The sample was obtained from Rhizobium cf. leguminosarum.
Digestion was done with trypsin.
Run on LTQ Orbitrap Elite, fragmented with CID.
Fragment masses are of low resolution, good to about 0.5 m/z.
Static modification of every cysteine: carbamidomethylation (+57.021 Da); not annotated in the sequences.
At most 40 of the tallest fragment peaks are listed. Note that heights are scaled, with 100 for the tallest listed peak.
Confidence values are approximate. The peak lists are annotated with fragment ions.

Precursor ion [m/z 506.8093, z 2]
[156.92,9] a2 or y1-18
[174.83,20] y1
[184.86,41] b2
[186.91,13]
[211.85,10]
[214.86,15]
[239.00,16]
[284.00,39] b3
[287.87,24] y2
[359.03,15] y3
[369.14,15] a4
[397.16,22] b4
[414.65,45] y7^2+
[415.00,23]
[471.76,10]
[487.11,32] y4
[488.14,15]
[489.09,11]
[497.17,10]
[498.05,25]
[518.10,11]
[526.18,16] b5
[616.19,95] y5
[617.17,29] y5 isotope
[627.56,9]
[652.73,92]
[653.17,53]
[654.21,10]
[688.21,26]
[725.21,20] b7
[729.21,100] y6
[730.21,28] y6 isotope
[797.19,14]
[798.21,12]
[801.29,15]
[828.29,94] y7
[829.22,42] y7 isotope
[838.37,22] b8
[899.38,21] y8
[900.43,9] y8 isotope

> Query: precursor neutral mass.
1011.604 Da, from (m/z − 1.00728) × 2.

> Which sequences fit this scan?
* IAVIEQAIR	0.99

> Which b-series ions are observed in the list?
b2, b3, b4, b5, b7 and b8.